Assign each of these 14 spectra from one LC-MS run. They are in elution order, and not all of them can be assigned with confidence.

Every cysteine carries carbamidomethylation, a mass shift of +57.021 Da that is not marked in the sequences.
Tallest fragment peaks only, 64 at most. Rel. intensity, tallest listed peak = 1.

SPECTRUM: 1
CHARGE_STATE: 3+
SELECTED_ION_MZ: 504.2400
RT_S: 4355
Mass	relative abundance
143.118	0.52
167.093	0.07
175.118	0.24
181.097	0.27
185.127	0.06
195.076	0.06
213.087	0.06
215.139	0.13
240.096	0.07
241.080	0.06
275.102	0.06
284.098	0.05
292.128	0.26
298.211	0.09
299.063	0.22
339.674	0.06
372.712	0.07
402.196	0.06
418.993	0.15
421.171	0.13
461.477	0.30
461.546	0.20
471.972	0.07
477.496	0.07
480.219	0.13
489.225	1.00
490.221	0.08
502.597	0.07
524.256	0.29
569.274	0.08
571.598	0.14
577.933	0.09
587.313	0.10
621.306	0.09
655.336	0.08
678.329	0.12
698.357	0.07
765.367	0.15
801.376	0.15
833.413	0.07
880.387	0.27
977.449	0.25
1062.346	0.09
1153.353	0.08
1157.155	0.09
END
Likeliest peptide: YQELPN(+0.98)SGPPHDR - very likely
Peak labels: 175.12: y(1)+, 524.26: y(4)+, 621.31: y(5)+, 678.33: y(6)+, 765.37: y(7)+, 880.39: y(8)+, 977.45: y(9)+, 489.23: y(9)++, 292.13: b(2)+, 421.17: b(3)+, 480.22: y(9)-H2O++, 275.10: b(2)-NH3+, 213.09: PN(+0.98) internal

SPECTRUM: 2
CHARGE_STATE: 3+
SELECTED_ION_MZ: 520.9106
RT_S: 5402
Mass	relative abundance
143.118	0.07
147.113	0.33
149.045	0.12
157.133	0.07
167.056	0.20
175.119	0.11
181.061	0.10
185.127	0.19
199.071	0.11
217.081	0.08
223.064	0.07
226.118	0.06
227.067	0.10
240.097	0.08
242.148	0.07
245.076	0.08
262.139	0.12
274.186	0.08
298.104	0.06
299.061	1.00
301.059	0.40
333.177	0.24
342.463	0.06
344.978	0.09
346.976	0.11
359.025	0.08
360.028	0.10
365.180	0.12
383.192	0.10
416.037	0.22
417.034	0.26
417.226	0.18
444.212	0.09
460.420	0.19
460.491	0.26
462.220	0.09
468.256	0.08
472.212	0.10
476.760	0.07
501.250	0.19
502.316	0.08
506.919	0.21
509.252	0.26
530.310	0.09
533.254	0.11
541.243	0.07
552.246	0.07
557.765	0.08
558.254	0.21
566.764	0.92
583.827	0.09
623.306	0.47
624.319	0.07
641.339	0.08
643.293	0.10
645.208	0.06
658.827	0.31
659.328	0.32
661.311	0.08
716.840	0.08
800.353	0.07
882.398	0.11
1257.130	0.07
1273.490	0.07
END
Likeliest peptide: EN(+0.98)AIDRAEQAEADK - toss-up; or EN(+0.98)ALDRAEQAEADK - toss-up
The I/L forms fit the peaks equally well.
Peak labels (top candidate): 147.11: y(1)+, 262.14: y(2)+, 333.18: y(3)+, 462.22: y(4)+, 533.25: y(5)+, 661.31: y(6)+, 509.25: y(9)++, 566.76: y(10)++, 623.31: y(11)++, 658.83: y(12)++, 245.08: b(2)+, 444.21: y(4)-H2O+, 557.77: y(10)-H2O++, 558.25: y(10)-NH3++, 227.07: b(2)-H2O+, 298.10: b(3)-H2O+, 882.40: b(8)-H2O+, 541.24: b(10)-H2O++, 217.08: a(2)+, 472.21: DRAE internal, 659.33: y(12)++ M+1

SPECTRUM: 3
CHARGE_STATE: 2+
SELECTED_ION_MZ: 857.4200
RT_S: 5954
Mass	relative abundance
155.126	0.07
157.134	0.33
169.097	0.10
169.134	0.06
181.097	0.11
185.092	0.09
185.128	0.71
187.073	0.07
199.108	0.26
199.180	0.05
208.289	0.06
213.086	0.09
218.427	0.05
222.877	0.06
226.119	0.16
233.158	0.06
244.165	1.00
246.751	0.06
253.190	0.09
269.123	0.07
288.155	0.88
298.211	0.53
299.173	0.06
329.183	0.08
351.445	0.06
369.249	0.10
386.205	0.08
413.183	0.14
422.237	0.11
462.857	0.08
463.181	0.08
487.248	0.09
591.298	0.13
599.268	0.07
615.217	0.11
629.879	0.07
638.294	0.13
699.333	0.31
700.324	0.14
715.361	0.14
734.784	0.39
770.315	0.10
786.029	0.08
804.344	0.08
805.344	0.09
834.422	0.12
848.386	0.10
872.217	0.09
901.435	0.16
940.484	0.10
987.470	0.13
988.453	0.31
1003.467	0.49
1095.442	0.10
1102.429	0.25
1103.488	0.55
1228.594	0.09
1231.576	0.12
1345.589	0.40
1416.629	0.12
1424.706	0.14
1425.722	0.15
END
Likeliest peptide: ALLANQDSGEVQ(+0.98)QDPK - likely; or ALLANQDSGEVQQ(+0.98)DPK - long shot
Positional isomers that this scan does not fully resolve.
Peak labels (top candidate): 244.17: y(2)+, 487.25: y(4)+, 715.36: y(6)+, 901.44: y(8)+, 988.45: y(9)+, 1103.49: y(10)+, 1345.59: y(12)+, 1416.63: y(13)+, 185.13: b(2)+, 298.21: b(3)+, 369.25: b(4)+, 599.27: y(5)-NH3+, 157.13: a(2)+, 185.09: DP-CO internal, 187.07: GE internal, 213.09: DP internal, 299.17: LAN internal

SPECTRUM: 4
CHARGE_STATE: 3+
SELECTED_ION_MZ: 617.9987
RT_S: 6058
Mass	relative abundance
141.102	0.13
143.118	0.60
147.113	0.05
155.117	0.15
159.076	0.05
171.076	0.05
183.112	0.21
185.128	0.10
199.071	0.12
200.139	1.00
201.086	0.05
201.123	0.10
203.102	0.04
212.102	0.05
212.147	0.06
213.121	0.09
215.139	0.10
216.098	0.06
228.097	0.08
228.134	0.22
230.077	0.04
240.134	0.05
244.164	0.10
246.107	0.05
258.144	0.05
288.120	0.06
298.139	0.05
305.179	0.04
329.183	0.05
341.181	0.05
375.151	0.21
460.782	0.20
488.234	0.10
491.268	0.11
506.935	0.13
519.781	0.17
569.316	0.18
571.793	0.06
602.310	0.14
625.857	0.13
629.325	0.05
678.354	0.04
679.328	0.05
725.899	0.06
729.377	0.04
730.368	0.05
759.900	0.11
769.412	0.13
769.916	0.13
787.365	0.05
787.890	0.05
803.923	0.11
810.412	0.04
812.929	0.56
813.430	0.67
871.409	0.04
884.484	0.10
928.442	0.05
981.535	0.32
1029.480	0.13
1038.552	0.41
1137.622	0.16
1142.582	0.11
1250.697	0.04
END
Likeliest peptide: NISSAQ(+0.98)IVGPGPKPEASAK - near certain
Peak labels: 147.11: y(1)+, 305.18: y(3)+, 602.31: y(6)+, 884.48: y(9)+, 981.54: y(10)+, 491.27: y(10)++, 1038.55: y(11)+, 519.78: y(11)++, 1137.62: y(12)+, 569.32: y(12)++, 625.86: y(13)++, 725.90: y(15)++, 769.41: y(16)++, 812.93: y(17)++, 228.13: b(2)+, 201.12: y(2)-NH3+, 488.23: y(5)-NH3+, 803.92: y(17)-H2O++, 298.14: b(3)-NH3+, 730.37: b(15)-NH3++, 200.14: a(2)+, 159.08: SA internal, 201.09: AQ(+0.98) internal, 212.10: GPG internal, 228.10: SSA-H2O internal, 246.11: SSA internal, 288.12: SAQ(+0.98) internal, 375.15: SSAQ(+0.98) internal, 769.92: y(16)++ M+1, 813.43: y(17)++ M+1

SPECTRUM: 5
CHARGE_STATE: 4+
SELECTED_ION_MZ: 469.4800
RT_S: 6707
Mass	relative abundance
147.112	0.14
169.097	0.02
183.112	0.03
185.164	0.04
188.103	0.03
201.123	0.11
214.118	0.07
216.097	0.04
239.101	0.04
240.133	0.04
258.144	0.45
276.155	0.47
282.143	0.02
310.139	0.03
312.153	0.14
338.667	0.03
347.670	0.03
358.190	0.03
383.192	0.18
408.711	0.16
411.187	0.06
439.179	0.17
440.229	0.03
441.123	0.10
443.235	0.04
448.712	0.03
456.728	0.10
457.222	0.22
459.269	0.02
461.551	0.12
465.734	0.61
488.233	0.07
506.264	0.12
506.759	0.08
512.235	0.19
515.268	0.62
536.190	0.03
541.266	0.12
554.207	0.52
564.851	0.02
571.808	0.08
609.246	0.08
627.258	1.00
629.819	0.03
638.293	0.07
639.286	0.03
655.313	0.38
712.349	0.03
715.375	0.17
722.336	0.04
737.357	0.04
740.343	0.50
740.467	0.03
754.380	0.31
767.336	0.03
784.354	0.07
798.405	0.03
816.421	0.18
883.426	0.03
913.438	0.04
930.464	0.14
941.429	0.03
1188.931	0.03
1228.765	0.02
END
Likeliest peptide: (+42.01)-M(+15.99)LDAEDIVNTARPDEK - very likely
Peak labels: 147.11: y(1)+, 276.16: y(2)+, 488.23: y(4)+, 715.38: y(6)+, 358.19: y(6)++, 816.42: y(7)+, 408.71: y(7)++, 930.46: y(8)+, 465.73: y(8)++, 515.27: y(9)++, 571.81: y(10)++, 258.14: y(2)-H2O+, 798.41: y(7)-H2O+, 913.44: y(8)-NH3+, 456.73: y(8)-H2O++, 457.22: y(8)-NH3++, 506.26: y(9)-H2O++, 506.76: y(9)-NH3++, 188.10: NT-CO internal, 214.12: VN internal, 216.10: NT internal, 443.24: NTAR internal

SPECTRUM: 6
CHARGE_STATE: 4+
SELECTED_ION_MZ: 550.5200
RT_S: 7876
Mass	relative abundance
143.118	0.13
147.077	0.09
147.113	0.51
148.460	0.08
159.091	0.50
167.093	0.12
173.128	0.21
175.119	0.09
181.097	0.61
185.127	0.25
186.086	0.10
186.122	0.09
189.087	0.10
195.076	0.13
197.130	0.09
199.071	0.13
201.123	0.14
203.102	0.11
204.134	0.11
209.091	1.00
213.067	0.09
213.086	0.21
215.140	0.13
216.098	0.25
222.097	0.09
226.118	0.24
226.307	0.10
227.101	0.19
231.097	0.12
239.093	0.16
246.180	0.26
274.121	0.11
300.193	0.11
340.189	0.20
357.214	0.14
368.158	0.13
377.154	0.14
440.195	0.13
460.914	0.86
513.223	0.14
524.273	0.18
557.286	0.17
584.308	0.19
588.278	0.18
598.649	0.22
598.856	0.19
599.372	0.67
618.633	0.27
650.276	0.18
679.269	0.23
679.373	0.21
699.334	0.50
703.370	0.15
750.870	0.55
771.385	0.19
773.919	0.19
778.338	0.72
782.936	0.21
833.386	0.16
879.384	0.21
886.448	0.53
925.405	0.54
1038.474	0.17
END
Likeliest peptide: EPTQNKPDLHLFQCDEVK isolated at M+1 - very likely
Peak labels: 147.11: y(1)+, 246.18: y(2)+, 650.28: y(5)+, 778.34: y(6)+, 925.41: y(7)+, 1038.47: y(8)+, 588.28: y(9)++, 750.87: y(12)++, 227.10: b(2)+, 357.21: y(3)-H2O+, 209.09: b(2)-H2O+

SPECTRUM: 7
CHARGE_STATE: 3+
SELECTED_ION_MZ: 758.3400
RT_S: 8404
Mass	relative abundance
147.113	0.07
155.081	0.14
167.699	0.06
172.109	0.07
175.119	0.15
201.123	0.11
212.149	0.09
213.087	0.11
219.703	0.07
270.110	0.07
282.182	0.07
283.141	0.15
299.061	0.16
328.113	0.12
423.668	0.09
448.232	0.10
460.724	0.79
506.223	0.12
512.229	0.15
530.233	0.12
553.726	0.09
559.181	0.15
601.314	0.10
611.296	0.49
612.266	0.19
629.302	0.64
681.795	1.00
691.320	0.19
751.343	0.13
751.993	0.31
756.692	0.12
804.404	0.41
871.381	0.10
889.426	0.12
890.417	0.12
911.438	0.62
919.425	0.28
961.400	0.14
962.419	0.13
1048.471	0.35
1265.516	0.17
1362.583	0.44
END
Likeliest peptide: SGFHTVPGQPGCQ(+0.98)DINECLR - near certain
Peak labels: 175.12: y(1)+, 448.23: y(3)+, 691.32: y(5)+, 804.40: y(6)+, 919.43: y(7)+, 1048.47: y(8)+, 1265.52: y(10)+, 1362.58: y(11)+, 681.80: y(11)++, 530.23: b(5)+, 629.30: b(6)+, 911.44: b(9)+, 512.23: b(5)-H2O+, 611.30: b(6)-H2O+, 155.08: PG internal, 201.12: TV internal, 283.14: PGQ internal, 559.18: PGCQ(+0.98)D internal

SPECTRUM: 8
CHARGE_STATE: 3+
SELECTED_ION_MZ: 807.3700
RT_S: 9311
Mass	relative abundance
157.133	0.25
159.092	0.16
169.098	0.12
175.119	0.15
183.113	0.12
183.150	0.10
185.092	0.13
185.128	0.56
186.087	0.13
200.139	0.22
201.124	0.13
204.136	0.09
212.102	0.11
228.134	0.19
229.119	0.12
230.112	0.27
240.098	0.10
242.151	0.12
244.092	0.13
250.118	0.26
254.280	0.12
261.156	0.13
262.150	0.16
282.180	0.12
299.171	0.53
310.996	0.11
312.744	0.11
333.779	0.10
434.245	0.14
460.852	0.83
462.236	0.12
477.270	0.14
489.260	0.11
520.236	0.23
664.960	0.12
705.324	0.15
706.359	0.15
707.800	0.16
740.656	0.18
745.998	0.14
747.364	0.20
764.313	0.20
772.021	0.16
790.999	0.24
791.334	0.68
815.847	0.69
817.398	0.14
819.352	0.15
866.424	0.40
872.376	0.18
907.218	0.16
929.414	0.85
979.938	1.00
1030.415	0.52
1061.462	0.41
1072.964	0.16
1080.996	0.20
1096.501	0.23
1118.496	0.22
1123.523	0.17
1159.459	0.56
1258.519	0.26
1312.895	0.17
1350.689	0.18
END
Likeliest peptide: LANYTNLSQ(+0.98)GVVEHEEDEESR - near certain
Peak labels: 175.12: y(1)+, 262.15: y(2)+, 520.24: y(4)+, 764.31: y(6)+, 1030.42: y(8)+, 1159.46: y(9)+, 1258.52: y(10)+, 707.80: y(12)++, 815.85: y(14)++, 872.38: y(15)++, 929.41: y(16)++, 979.94: y(17)++, 1061.46: y(18)++, 1118.50: y(19)++, 746.00: y(19)+++, 185.13: b(2)+, 299.17: b(3)+, 462.24: b(4)+, 157.13: a(2)+, 183.11: LS-H2O internal, 186.09: AN internal, 200.14: NL-CO internal, 201.12: LS internal, 228.13: NL internal, 229.12: VE internal

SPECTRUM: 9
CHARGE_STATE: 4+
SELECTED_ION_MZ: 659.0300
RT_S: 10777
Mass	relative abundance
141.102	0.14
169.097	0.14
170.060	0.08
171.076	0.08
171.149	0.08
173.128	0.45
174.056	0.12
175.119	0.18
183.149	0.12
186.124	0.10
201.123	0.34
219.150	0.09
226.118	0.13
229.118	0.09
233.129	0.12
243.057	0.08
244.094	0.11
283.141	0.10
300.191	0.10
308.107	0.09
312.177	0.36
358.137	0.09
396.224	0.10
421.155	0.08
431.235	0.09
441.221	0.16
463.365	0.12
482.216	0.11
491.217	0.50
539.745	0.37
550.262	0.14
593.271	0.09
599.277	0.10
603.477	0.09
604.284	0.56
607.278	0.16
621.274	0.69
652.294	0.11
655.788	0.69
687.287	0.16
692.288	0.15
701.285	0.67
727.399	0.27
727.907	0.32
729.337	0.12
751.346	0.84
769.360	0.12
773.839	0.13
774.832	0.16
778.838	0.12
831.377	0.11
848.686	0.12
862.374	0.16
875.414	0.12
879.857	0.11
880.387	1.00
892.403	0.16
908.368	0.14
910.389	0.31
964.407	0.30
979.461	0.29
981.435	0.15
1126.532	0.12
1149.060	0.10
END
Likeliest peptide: (+42.01)-M(+15.99)ITEHTSNDPYCFVEFYEHR - very likely
Peak labels: 175.12: y(1)+, 312.18: y(2)+, 441.22: y(3)+, 604.28: y(4)+, 751.35: y(5)+, 880.39: y(6)+, 979.46: y(7)+, 1126.53: y(8)+, 773.84: y(11)++, 862.37: y(6)-H2O+, 879.86: y(13)-NH3++, 421.16: PYC internal

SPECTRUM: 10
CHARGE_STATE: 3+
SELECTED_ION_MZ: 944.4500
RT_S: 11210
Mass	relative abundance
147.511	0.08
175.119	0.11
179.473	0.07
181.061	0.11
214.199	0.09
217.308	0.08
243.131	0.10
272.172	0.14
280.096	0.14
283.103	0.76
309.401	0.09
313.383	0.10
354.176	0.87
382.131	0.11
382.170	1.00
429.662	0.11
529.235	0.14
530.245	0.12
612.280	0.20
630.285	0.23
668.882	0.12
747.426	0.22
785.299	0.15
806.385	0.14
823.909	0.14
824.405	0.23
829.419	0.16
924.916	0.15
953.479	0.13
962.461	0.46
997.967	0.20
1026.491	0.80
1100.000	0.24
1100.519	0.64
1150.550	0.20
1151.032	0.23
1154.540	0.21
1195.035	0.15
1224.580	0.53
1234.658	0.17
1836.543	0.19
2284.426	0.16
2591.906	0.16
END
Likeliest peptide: (+42.01)-EGGVFTFGAGGYGQLGHNSTSHEINPR - very likely
Peak labels: 175.12: y(1)+, 272.17: y(2)+, 953.48: y(8)+, 1154.54: y(10)+, 823.91: y(15)++, 962.46: y(18)++, 997.97: y(19)++, 1026.49: y(20)++, 1100.00: y(21)++, 1150.55: y(22)++, 824.41: y(15)++ M+1

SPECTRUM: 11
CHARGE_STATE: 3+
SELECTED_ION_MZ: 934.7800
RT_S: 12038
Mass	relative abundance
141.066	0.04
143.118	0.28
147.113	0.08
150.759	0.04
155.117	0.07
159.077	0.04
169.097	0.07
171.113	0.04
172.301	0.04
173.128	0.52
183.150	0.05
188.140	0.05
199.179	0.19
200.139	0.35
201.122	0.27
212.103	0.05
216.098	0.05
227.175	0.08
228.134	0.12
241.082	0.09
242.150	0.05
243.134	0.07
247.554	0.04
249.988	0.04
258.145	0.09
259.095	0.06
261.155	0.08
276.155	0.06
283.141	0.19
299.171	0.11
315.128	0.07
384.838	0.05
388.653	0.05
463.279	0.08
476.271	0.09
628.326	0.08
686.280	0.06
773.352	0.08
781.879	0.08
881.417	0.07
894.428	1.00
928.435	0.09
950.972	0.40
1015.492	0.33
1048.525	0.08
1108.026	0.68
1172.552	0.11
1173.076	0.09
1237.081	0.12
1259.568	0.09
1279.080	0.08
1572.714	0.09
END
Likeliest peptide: SLEEEGQELPQSADVQRWEDTVEK - very likely
Peak labels: 147.11: y(1)+, 276.16: y(2)+, 476.27: y(4)+, 781.88: y(13)++, 894.43: y(15)++, 950.97: y(16)++, 1015.49: y(17)++, 1108.03: y(19)++, 1172.55: y(20)++, 1237.08: y(21)++, 201.12: b(2)+, 258.15: y(2)-H2O+, 773.35: y(13)-NH3++, 173.13: a(2)+, 141.07: SA-H2O internal, 159.08: SA internal, 200.14: VQ-CO internal, 216.10: QS internal, 228.13: VQ internal, 243.13: LE internal, 315.13: EGQ internal

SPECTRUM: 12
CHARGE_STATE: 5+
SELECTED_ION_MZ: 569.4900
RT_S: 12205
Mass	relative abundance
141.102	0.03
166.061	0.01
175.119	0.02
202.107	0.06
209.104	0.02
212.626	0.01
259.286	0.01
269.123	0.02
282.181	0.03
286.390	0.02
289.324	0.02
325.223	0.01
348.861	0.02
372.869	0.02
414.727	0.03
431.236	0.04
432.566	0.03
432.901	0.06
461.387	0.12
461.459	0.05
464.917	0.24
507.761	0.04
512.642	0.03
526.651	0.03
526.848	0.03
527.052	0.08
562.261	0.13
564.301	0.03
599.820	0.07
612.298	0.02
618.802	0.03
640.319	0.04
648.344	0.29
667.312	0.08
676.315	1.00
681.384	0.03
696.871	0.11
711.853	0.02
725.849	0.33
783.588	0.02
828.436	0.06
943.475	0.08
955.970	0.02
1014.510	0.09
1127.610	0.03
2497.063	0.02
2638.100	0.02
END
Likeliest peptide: ERPQDRPEDLDVPPALADFIHQQR isolated at M+1 - very likely
Peak labels: 175.12: y(1)+, 431.24: y(3)+, 681.38: y(5)+, 414.73: y(6)++, 943.48: y(7)+, 1014.51: y(8)+, 507.76: y(8)++, 564.30: y(9)++, 599.82: y(10)++, 648.34: y(11)++, 432.57: y(11)+++, 696.87: y(12)++, 464.92: y(12)+++, 562.26: b(9)++, 618.80: b(10)++, 676.32: b(11)++, 725.85: b(12)++, 269.12: b(2)-NH3+, 667.31: b(11)-H2O++, 282.18: PAL internal, 432.90: y(11)+++ M+1

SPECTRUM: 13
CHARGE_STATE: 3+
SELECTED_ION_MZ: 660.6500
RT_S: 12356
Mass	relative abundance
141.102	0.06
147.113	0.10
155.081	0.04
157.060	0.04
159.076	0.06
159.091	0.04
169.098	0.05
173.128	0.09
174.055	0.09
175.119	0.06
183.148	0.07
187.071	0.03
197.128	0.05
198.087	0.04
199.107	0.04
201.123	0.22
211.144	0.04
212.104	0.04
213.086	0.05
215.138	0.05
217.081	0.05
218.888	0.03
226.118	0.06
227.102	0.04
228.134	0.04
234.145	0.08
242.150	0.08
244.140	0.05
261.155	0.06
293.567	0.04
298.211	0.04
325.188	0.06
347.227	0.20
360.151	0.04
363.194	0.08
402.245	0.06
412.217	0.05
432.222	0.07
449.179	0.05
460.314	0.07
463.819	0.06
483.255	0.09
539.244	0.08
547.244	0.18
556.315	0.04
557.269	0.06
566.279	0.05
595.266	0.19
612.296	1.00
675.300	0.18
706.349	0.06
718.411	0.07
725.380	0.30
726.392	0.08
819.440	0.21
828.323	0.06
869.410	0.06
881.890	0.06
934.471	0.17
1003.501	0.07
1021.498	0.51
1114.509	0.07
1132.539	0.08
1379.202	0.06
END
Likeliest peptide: (+42.01)-M(+15.99)QLSAELQSDTEEILSK - very likely
Peak labels: 147.11: y(1)+, 234.15: y(2)+, 347.23: y(3)+, 460.31: y(4)+, 718.41: y(6)+, 819.44: y(7)+, 934.47: y(8)+, 1021.50: y(9)+, 1003.50: y(9)-H2O+, 1132.54: y(10)-NH3+, 566.28: y(10)-H2O++

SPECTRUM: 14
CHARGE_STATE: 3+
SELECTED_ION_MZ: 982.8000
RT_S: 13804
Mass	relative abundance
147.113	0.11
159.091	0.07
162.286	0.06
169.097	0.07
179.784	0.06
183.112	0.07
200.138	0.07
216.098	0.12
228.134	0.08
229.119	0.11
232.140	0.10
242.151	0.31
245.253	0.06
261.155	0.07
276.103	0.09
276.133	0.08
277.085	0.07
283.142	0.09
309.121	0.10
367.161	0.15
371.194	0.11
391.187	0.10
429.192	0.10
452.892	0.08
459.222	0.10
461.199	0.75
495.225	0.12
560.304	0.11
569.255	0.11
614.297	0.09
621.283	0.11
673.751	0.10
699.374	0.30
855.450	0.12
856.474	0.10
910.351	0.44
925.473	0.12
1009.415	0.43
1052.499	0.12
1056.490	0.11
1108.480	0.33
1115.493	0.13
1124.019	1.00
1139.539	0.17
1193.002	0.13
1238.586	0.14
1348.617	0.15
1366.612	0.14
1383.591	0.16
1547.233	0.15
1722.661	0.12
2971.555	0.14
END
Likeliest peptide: LQESQLPGPDQLQQFQVVCETEEDK isolated at M+1 - very likely
Peak labels: 147.11: y(1)+, 391.19: y(3)+, 621.28: y(5)+, 910.35: y(7)+, 1009.42: y(8)+, 1108.48: y(9)+, 1124.02: y(19)++, 242.15: b(2)+, 371.19: b(3)+, 699.37: b(6)+, 1115.49: y(19)-NH3++, 569.26: b(5)-NH3+, 216.10: SQ internal, 228.13: QV internal, 276.13: QF internal, 367.16: PGPD internal, 495.23: PGPDQ internal

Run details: The sample originates from Homo sapiens. Enzymatic digestion was performed using trypsin. Fragmented by HCD.